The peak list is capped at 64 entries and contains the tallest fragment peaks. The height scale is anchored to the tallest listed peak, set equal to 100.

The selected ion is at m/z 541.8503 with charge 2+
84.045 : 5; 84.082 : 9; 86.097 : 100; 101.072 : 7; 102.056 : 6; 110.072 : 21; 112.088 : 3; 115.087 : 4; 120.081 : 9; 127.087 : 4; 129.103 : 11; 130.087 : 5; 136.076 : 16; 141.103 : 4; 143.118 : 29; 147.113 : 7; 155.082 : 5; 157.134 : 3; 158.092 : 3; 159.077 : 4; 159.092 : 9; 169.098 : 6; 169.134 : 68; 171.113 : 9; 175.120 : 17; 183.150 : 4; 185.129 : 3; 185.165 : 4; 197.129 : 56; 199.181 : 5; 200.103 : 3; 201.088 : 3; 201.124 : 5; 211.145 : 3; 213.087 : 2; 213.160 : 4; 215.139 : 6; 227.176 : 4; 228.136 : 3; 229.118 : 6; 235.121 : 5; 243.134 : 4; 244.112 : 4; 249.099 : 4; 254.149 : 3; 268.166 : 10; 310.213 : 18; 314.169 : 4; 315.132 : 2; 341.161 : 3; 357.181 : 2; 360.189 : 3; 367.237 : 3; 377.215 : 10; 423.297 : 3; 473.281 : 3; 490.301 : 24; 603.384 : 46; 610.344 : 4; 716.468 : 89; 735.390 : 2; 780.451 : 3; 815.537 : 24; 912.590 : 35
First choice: GLPVIILTTR
Est. probability: 99%
Modifications: none
Mass error: +0.1 ppm
Bonds covered: 7 of 9
Source protein: Nitroreductase (SRIMR7_00860, A0ABY3YWQ8)
Organism: Streptomyces rimosus
Precursor neutral mass: 1081.686 Da
Stretches of unproven order: G1-L2
Ion assignments: [(86.097, "imm. L/I"), (112.088, "imm. R-NH3"), (143.118, "a_2"), (158.092, "y_1-NH3"), (169.134, "int. PV-CO"), (171.113, "b_2"), (175.120, "y_1"), (183.150, "int. LP-CO"), (185.165, "int. VI-CO"), (197.129, "int. PV"), (199.181, "int. II-CO"), (211.145, "int. LP"), (213.160, "int. VI"), (215.139, "int. LT"), (227.176, "int. II"), (268.166, "b_3"), (310.213, "int. LPV"), (360.189, "y_3-NH3"), (367.237, "b_4"), (377.215, "y_3"), (423.297, "int. LPVI"), (490.301, "y_4"), (603.384, "y_5"), (716.468, "y_6"), (815.537, "y_7"), (912.590, "y_8")]

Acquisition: The origin of the sample is Streptomyces rimosus subsp. rimosus. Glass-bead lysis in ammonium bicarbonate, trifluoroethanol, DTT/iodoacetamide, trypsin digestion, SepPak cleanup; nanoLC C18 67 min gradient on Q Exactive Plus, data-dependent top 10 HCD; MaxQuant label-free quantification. The sample: material: cells. Proteolytic enzyme: trypsin. Where isotope peaks gave a fragment's charge, it was converted to its singly charged m/z.